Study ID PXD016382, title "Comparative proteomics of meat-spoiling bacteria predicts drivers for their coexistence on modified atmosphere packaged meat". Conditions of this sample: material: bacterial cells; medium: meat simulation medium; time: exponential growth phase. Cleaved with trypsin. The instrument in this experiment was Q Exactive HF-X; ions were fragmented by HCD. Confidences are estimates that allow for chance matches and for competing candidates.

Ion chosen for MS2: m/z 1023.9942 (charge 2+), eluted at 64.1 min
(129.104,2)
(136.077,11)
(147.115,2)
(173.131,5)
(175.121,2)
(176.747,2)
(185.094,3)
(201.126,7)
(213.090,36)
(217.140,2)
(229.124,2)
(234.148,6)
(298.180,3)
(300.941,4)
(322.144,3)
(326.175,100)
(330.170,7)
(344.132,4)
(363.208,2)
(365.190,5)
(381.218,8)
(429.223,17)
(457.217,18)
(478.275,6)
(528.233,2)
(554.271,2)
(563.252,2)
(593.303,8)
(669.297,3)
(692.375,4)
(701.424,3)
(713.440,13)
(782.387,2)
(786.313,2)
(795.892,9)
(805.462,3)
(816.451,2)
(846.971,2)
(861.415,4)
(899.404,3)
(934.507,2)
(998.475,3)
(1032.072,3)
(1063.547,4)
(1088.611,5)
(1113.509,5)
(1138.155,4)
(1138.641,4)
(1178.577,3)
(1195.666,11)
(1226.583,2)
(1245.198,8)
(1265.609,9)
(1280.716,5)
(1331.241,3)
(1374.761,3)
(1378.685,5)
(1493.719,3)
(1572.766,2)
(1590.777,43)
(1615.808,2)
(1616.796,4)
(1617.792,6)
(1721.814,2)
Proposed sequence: PDLMPDLSDEELVDLMSK (firm, 99%)
PTMs: none
Elemental formula: C87H143N19O33S2
Precursor error: +9.8 ppm
Intensity explained: 70%
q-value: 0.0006
Measured neutral mass: 2045.974 Da
Peptide ends: one end was not made by the enzyme
Annotation:
(129.104,2) y1-H2O
(136.077,11) ?
(147.115,2) y1
(173.131,5) LS-CO internal
(175.121,2) ?
(176.747,2) ?
(185.094,3) a2
(201.126,7) LS internal
(213.090,36) b2
(217.140,2) ?
(229.124,2) ?
(234.148,6) y2
(298.180,3) a3
(300.941,4) ?
(322.144,3) ?
(326.175,100) b3
(330.170,7) ?
(344.132,4) MPD internal
(363.208,2) ?
(365.190,5) y3
(381.218,8) ?
(429.223,17) a4
(457.217,18) b4
(478.275,6) y4
(528.233,2) PDLSD internal
(554.271,2) b5
(563.252,2) ?
(593.303,8) y5
(669.297,3) b6
(692.375,4) y6
(701.424,3) ?
(713.440,13) ?
(782.387,2) b7
(786.313,2) ?
(795.892,9) y14(2+)
(805.462,3) y7
(816.451,2) ?
(846.971,2) ?
(861.415,4) y15(2+)
(899.404,3) ?
(934.507,2) y8
(998.475,3) ?
(1032.072,3) ?
(1063.547,4) y9
(1088.611,5) ?
(1113.509,5) ?
(1138.155,4) ?
(1138.641,4) ?
(1178.577,3) y10
(1195.666,11) ?
(1226.583,2) ?
(1245.198,8) ?
(1265.609,9) y11
(1280.716,5) ?
(1331.241,3) ?
(1374.761,3) ?
(1378.685,5) y12
(1493.719,3) y13
(1572.766,2) y14-H2O
(1590.777,43) y14
(1615.808,2) ?
(1616.796,4) ?
(1617.792,6) ?
(1721.814,2) y15